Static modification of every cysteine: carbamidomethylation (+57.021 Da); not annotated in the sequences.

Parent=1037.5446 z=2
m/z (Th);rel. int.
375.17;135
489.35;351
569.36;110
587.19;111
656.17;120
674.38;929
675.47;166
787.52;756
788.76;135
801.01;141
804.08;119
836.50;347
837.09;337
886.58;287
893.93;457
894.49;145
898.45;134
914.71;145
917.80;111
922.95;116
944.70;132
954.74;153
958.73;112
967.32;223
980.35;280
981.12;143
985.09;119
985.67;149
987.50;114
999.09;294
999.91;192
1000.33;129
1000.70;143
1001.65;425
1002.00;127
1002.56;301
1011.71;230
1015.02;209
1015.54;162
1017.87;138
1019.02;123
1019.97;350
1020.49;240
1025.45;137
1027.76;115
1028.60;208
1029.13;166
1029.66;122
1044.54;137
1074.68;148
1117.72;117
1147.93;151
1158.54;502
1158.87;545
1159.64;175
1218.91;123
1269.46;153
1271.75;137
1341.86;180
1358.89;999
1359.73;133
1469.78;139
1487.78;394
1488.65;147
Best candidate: SAEDAIESLNGTVIGKNTVR
Reliability: 0.99
Molecular formula: C86H148N26O33; Monoisotopic mass: 2073.0702 Da; Precursor mass error: +2.1 ppm; Backbone bonds with an ion: 14 of 19; Neutral mass: 2073.075 Da
Assigned peaks:
489.35,y4
674.38,y6
787.52,y7
886.58,y8
987.50,y9
1044.54,y10
1158.87,y11
1271.75,y12
1358.89,y13
1487.78,y14
801.01,y15 2+
836.50,y16 2+
893.93,y17 2+
958.73,y18 2+
587.19,b6
1341.86,y13-NH3
1469.78,y14-H2O
569.36,b6-H2O
898.45,b9-H2O
375.17,y3 or a4
1028.60,precursor-H2O 2+
675.47,y6 isotope
1359.73,y13 isotope
1488.65,y14 isotope

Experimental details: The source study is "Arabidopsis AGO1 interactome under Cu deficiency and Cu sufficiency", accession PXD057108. The origin of the sample is Arabidopsis thaliana. The sample: strain: Col-0; material: seedlings; time: 12 days growth; extract: Strep-Tactin affinity purification of TST-AGO1 complexes. The protein sample was treated with trypsin for digestion. For these measurements the instrument was Orbitrap Fusion and fragmentation was done by CID. Expect fragment mass errors of up to 0.5 m/z.